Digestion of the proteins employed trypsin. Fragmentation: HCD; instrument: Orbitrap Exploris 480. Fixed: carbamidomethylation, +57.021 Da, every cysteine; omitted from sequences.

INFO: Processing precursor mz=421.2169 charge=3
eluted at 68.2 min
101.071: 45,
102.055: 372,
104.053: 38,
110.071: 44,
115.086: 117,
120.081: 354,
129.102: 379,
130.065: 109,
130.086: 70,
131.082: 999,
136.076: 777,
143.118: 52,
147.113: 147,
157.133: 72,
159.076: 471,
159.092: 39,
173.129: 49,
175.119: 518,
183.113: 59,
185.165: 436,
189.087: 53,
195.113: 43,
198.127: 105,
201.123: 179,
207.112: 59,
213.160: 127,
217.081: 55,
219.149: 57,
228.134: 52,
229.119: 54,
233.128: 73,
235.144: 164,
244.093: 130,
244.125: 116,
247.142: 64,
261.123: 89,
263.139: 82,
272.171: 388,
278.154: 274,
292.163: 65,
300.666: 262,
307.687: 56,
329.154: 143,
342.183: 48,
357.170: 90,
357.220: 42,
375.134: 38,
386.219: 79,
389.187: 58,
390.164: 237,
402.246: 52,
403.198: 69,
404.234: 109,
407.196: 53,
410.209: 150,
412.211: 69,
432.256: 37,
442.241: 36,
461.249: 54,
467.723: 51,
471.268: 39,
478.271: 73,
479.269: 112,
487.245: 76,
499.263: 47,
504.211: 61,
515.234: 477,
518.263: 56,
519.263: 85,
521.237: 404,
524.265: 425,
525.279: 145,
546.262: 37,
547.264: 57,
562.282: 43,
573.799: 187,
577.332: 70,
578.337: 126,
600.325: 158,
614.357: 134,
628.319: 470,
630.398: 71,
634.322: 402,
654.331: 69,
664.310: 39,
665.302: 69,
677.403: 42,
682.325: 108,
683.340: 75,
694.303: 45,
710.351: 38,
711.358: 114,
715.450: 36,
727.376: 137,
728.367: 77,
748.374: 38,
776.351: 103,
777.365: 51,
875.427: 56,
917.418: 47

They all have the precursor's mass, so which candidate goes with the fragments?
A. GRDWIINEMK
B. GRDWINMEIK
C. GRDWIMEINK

Answer: A
Matched b and y ions per candidate: 9 for A, 5 for B and 6 for C.

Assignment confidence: high, 99%
Matched peaks: y(1) = 147.113, y(2) = 278.154, y(3) = 407.196, y(4) = 521.237, y(4)++ = 261.123, y(5) = 634.322, b(3) = 329.154, b(4) = 515.234, b(5) = 628.319, y(1)-H2O = 129.102, y(1)-NH3 = 130.086, y(3)-H2O = 389.187, y(3)-NH3 = 390.164, y(4)-NH3 = 504.211, a(4) = 487.245, a(5) = 600.325, int NEM = 375.134, Imm-E = 102.055, Imm-M = 104.053, Imm-W = 159.092